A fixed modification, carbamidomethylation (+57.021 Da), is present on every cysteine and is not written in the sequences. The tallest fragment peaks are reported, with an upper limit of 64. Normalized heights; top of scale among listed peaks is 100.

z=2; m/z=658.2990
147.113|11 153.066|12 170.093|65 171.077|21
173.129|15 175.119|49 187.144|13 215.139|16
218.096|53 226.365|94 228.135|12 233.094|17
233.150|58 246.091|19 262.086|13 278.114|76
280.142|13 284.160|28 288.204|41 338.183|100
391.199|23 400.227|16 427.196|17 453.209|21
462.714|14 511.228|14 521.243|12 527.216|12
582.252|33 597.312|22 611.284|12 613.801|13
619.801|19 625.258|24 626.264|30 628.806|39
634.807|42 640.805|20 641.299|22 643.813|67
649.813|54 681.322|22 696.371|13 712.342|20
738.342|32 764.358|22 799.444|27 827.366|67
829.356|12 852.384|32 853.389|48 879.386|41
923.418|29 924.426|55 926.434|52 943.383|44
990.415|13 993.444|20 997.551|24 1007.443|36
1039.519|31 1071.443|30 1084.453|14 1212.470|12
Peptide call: AAHTEDINACTL
Probability: 0.85
PTMs: only the fixed ones; Formula: C53H86N16O21S; Theoretical neutral mass: 1314.5874 Da; Explained intensity: 12%; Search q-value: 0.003; Organism: Homo sapiens; Observed mass: 1314.583 Da; Residues whose order the peaks leave open: A1-H3, T4-D6, T11-L12
Assigned peaks: y2 (233.150) | b8 (852.384) | b7 (738.342) | b9 (923.418) | b6 (625.258) | b9-H2O²⁺ (453.209) | y2-H2O (215.139) | b3 (280.142)

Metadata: Sample organism: Homo sapiens. Recorded for this sample: strain: MCF7; material: cells; extract: pan-14-3-3 immunoprecipitation. Protease for the digest: trypsin. Recorded with HCD fragmentation (instrument: Orbitrap Exploris 480).